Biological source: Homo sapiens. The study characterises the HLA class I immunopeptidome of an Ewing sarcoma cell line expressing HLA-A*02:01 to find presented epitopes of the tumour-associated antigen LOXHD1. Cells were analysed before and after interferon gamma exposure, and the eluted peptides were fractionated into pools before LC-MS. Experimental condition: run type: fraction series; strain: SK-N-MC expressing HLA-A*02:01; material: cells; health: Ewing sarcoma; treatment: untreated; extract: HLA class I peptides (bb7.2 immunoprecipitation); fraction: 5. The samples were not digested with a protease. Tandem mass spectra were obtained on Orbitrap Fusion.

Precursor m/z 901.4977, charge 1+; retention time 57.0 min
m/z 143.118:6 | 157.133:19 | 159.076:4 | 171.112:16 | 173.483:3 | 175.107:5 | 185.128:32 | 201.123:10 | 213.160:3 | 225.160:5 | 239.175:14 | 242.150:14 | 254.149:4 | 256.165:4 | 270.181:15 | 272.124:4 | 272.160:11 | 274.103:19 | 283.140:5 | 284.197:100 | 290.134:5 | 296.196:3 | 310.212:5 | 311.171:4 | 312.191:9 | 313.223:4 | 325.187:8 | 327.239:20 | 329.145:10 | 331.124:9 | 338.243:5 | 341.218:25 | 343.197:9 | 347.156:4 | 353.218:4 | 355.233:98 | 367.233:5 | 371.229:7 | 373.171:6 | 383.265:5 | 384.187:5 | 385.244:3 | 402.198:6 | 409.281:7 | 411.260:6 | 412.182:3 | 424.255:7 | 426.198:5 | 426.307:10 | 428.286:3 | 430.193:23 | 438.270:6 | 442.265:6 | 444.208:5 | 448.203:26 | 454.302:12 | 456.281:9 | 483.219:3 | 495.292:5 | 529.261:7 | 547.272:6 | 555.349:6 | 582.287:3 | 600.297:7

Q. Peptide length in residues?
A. Number of residues: 10.

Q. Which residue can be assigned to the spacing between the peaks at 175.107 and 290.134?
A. The observed gap, 115.027, agrees with the residue mass of aspartate (D), 115.027.

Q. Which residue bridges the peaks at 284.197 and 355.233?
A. Measured gap 71.036 versus residue mass 71.037: a match to alanine (A).

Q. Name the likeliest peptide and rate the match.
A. AIVAVTGDGV, probability 99%

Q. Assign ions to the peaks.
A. 284.20: b3 | 355.23: b4 | 185.13: b2 | 448.20: y5 | 430.19: y5-H2O | 327.24: a4 | 274.10: internal TGD | 157.13: a2 | 171.11: internal VA | 270.18: internal VAV | 454.30: b5 | 272.16: internal AVT | 201.12: internal VT | 329.15: y4-H2O | 426.31: a5 | 331.12: internal TGDG | 529.26: y6-H2O | 371.23: internal VAVT | 600.30: y7-H2O | 547.27: y6 | 555.35: b6 | 373.17: internal VTGD | 143.12: internal VA-CO | 383.27: internal IVAV | 290.13: y3 | 175.11: y2 | 254.15: internal AVT-H2O | 159.08: internal TG | 272.12: y3-H2O | 347.16: y4 | 213.16: internal IV

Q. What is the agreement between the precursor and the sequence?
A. The m/z should be 901.4989 in theory, so the error is -1.4 ppm.

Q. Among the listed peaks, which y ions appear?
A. y2, y3, y4, y5 and y6.

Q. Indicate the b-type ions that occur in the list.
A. b2, b3, b4, b5 and b6.